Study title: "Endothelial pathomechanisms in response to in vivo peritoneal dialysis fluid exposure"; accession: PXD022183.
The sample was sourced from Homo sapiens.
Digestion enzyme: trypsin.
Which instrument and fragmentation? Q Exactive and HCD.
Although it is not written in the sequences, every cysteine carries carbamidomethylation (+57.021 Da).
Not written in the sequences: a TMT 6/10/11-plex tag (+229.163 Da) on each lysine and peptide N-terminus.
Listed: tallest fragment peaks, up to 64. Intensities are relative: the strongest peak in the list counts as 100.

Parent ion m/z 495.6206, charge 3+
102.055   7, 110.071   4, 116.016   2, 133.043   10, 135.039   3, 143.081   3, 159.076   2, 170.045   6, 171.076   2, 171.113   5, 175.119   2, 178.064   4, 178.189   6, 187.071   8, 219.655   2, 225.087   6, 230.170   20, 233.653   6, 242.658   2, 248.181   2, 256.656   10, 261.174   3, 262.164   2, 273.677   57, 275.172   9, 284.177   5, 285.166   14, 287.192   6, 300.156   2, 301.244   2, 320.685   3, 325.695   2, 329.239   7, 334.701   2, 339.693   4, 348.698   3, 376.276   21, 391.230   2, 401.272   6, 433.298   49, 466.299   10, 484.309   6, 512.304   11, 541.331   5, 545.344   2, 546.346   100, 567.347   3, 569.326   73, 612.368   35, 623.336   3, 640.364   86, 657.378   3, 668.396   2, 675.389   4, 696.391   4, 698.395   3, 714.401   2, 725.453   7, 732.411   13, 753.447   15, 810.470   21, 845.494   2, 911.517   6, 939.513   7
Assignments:
376.28 → y1
433.30 → y2
546.35 → y3
273.68 → y3 2+
675.39 → y4
732.41 → y5
845.49 → y6
287.19 → b1
512.30 → b3
569.33 → b4
640.36 → b5
753.45 → b6
810.47 → b7
939.51 → b8
657.38 → y4-H2O
714.40 → y5-H2O
623.34 → b5-NH3
484.31 → a3
541.33 → a4
612.37 → a5
725.45 → a6
911.52 → a8
143.08 → internal-P(ox)G-CO
159.08 → internal-GE-CO
171.08 → internal-P(ox)G
171.11 → internal-LG
187.07 → internal-GE
300.16 → internal-LGE
102.06 → immonium E
230.17 → tag ion
Top candidate: GPQGALGEP(ox)GK
Confidence: highly likely, 90%
Calculated monoisotopic mass: 1483.8400 Da | Error: -0.0 ppm | Matched intensity: 79% | Bond coverage: 9 of 10 | Species: Homo sapiens | Observed mass: 1483.840 Da